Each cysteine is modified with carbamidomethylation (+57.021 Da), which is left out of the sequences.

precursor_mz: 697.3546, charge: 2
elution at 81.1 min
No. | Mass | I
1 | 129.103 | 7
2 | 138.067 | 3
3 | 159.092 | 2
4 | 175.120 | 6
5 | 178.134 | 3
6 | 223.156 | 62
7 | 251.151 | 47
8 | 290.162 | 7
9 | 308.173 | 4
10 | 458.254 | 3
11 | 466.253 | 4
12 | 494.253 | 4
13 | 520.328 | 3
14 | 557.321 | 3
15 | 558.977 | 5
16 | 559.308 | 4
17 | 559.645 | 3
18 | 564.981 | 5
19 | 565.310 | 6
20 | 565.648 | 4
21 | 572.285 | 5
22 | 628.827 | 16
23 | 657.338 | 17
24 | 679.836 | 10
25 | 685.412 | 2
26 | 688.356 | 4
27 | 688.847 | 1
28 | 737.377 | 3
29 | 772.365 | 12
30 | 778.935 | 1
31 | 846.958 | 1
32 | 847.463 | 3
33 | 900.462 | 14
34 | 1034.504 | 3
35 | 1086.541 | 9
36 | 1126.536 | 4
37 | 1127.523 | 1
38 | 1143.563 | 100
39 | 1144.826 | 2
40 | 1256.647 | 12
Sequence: HIGWKDFTAYR (99%)
Formula: C66H92N18O16; Calculated monoisotopic mass: 1392.6939 Da; Precursor mass error: +0.6 ppm; Matched intensity: 81%; Protein: Thrombospondin-1 (THBS1, P07996); Organism: Homo sapiens; Order taken from the database: F7-Y10
Peaks accounted for:
159.092 → imm. W
175.120 → y1
223.156 → a2
251.151 → b2
290.162 → b3-H2O
308.173 → b3
494.253 → b4
572.285 → y9^2+
628.827 → y10^2+
657.338 → y5
688.356 → precursor-H2O^2+
688.847 → precursor-NH3^2+
737.377 → b6
772.365 → y6
900.462 → y7
1086.541 → y8
1126.536 → y9-NH3
1143.563 → y9
1256.647 → y10

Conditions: The analysed material came from Homo sapiens. The study compares the secreted proteins (secretome) of parental MDA-MB-231 breast cancer cells and a bone-tropic subclone (1833). Both were grown under normoxia or hypoxia for 24 h. Conditioned media were analysed by label-free proteomics (two repeats) and by SILAC with standard and reverse labelling (two repeats). Experimental condition: strain: MDA-MB-231 bone tropic 1833 subclone; material: conditioned medium (secretome); treatment: hypoxia (1% oxygen); time: 24 h; medium: serum-free DMEM; method: label-free. The protease used was trypsin. Tandem mass spectra were obtained by HCD.